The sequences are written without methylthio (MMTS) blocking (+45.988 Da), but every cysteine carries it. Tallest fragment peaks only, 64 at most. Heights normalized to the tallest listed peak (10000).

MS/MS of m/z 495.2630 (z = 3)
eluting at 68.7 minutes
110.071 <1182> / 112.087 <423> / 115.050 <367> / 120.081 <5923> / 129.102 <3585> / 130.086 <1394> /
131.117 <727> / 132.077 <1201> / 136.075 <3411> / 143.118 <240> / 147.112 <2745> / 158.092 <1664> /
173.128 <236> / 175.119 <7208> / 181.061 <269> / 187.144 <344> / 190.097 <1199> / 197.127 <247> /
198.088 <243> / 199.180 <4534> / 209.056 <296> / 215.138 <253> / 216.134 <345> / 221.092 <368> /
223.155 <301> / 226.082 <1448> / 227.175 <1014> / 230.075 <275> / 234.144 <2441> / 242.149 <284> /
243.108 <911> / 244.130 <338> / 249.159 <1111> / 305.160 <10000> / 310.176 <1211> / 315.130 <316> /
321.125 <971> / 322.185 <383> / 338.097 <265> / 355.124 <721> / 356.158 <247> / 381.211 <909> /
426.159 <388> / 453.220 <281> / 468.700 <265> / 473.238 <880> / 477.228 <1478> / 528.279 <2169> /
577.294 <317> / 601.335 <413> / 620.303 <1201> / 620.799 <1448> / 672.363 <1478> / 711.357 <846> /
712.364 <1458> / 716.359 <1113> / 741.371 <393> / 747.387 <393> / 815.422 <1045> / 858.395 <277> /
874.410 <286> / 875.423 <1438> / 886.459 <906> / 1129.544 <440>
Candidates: {"LLQNEAVDKYYK": "almost certain"}
Formula: C68H106N16O21 | Precursor error: -3.1 ppm | Share of listed intensity explained: 32% | Bond coverage: 9 of 11 | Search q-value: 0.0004 | From protein: Vacuolar protein sorting-associated protein 45 (VPS45, P38932) | Location: 386-397 | Organism: Saccharomyces cerevisiae | Neutral mass: 1482.767 Da | Residues the ladder does not order: N4-E5
Peak annotations:
129.10 → y1-H2O
130.09 → y1-NH3
136.08 → imm(Y)
147.11 → y1
199.18 → a2
227.18 → b2
310.18 → y2
315.13 → internal NEA
473.24 → y3
601.34 → y4
620.30 → y10-H2O 2+
620.80 → y10-NH3 2+
716.36 → y5
815.42 → y6
886.46 → y7
1129.54 → y9

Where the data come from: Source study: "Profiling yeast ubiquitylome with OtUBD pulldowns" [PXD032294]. Species of origin: Saccharomyces cerevisiae. Experimental condition: material: whole cell lysate, affinity pulldown eluate; medium: YPD; time: mid-exponential phase. Proteins were cut into peptides with trypsin. Instrument: Q Exactive.